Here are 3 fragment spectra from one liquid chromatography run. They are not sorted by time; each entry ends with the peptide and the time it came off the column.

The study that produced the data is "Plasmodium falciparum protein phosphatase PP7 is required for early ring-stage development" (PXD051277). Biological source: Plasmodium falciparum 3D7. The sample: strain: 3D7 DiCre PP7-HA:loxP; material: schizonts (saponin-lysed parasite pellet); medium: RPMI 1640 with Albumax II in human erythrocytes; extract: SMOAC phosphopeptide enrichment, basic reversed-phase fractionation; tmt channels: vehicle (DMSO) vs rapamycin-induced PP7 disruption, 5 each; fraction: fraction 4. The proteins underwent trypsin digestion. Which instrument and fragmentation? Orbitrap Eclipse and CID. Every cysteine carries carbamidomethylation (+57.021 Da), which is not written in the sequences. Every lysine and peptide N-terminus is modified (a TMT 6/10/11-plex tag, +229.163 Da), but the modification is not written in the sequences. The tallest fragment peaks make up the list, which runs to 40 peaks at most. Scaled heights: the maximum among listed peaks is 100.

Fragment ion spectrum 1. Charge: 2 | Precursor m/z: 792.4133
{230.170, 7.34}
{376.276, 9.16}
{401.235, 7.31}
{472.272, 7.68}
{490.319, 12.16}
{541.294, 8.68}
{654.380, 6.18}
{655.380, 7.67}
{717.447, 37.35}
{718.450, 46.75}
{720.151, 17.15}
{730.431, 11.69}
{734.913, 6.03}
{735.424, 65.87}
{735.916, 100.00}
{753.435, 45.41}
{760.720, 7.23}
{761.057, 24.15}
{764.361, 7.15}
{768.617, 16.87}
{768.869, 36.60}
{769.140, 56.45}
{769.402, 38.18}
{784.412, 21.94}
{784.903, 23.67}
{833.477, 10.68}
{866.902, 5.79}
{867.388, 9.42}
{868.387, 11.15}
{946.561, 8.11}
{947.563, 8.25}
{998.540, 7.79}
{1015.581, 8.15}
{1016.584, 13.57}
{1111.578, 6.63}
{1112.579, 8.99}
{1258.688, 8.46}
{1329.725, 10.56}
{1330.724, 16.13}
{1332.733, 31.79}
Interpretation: GNAS[Phospho]IDNINK (very high)
Peak assignments: y1 (376.276), y2 (490.319), y4 (717.447), b2 (401.235), b3 (472.272), b6 (867.388), b4-98 (541.294), b5-98 (654.380), b6-98 (769.402), intact tag (230.170)
Retention time: 57.1 min

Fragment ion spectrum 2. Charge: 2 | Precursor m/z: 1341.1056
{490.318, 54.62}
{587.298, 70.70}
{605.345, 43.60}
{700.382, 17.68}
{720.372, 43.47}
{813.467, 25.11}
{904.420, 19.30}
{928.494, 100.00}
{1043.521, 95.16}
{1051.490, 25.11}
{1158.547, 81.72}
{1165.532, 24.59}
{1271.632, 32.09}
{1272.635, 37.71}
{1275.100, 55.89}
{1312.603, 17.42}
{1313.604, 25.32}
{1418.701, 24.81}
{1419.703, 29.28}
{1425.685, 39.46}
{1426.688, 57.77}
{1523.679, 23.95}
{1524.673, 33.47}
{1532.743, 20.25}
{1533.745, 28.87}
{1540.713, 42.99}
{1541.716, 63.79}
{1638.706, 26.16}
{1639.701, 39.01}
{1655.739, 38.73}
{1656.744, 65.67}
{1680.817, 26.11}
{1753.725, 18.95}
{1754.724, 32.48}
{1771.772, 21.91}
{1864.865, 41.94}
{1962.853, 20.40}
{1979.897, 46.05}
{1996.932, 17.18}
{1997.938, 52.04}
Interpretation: NQDLLDDDIFNFS[Phospho]DDDNK (very high)
Peak assignments: y2 (490.318), y3 (605.345), y4 (720.372), y12 (1753.725), b3 (587.298), b4 (700.382), b5 (813.467), b6 (928.494), b7 (1043.521), b8 (1158.547), b9 (1271.632), b10 (1418.701), b11 (1532.743), y6-98 (904.420), y7-98 (1051.490), y8-98 (1165.532), y9-98 (1312.603), y10-98 (1425.685), y11-98 (1540.713), y12-98 (1655.739), y15-98 (1996.932), b9 isotope (1272.635), y9-98 isotope (1313.604), b10 isotope (1419.703), y10-98 isotope (1426.688), b11 isotope (1533.745), y11-98 isotope (1541.716), y12-98 isotope (1656.744), y12 isotope (1754.724)
Retention time: 143.9 min

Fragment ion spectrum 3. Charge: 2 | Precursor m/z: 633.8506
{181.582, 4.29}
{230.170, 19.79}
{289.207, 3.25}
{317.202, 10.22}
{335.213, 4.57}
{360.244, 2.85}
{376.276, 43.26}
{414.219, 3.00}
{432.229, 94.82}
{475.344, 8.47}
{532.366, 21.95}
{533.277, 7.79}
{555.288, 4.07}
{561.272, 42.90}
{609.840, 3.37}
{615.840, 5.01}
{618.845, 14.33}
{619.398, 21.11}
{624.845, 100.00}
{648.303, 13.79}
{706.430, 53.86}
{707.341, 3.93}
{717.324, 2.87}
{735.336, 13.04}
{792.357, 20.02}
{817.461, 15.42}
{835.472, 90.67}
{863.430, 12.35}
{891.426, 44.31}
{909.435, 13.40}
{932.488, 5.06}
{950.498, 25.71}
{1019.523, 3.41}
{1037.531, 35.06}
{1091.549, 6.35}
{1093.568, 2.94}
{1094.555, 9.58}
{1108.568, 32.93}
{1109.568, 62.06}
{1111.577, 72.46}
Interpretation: SDESSGVK (very high)
Peak assignments: y1 (376.276), y2 (475.344), y3 (532.366), y4 (619.398), y5 (706.430), y6 (835.472), y7 (950.498), b1 (317.202), b2 (432.229), b3 (561.272), b4 (648.303), b5 (735.336), b6 (792.357), b7 (891.426), y6-18 (817.461), y7-18 (932.488), b2-18 (414.219), b5-18 (717.324), a1 (289.207), a3 (533.277), a5 (707.341), a7 (863.430), parent-18^2+ (624.845), intact tag (230.170)
Retention time: 25.9 min